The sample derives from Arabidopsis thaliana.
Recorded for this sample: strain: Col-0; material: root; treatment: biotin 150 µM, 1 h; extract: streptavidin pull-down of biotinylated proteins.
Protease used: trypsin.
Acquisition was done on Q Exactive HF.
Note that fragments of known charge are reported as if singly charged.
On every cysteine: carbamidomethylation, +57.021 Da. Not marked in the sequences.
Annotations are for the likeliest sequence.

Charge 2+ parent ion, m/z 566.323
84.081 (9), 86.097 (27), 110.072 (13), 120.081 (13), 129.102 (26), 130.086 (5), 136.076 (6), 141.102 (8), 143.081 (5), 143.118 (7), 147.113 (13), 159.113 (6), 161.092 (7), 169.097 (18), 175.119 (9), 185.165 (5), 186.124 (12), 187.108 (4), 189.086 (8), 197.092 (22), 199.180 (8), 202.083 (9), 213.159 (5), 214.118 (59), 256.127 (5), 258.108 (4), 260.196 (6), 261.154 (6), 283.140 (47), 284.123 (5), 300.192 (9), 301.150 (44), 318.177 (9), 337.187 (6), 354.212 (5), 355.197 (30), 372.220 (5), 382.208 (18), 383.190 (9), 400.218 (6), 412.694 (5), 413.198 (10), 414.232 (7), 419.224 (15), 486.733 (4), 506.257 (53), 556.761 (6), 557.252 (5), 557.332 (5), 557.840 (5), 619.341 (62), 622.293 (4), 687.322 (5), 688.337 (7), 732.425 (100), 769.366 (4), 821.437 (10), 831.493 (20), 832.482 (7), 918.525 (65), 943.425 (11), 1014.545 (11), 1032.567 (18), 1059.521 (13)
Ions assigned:
84.081: imm. K-NH3
86.097: imm. L/I
129.102: y1-H2O
130.086: y1-NH3
147.113: y1
159.113: internal SV-CO
161.092: internal ST-CO
169.097: internal SV-H2O
185.165: internal VI-CO
186.124: a2
187.108: internal SV
189.086: internal ST
197.092: b2-NH3
202.083: internal NS
213.159: internal VI
214.118: b2
261.154: y2
283.140: b3-H2O
284.123: b3-NH3
300.192: internal SVI
301.150: b3
318.177: y3
382.208: b4-H2O
383.190: b4-NH3
400.218: b4
414.232: internal NSVI
419.224: y4
506.257: y5
619.341: y6
732.425: y7
831.493: y8
918.525: y9
1032.567: y10
Rank 1: VNSVIISTGNK (99%)
Chemical formula: C48H86N14O17
Monoisotopic mass: 1130.6295 Da
Share of listed intensity explained: 75%
Backbone bonds with an ion: 10 of 10
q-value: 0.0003
Protein: CBS domain-containing protein CBSCBSPB3 (CBSCBSPB3, Q9LF97)
Protein positions: 262-272
Protein's organism: Arabidopsis thaliana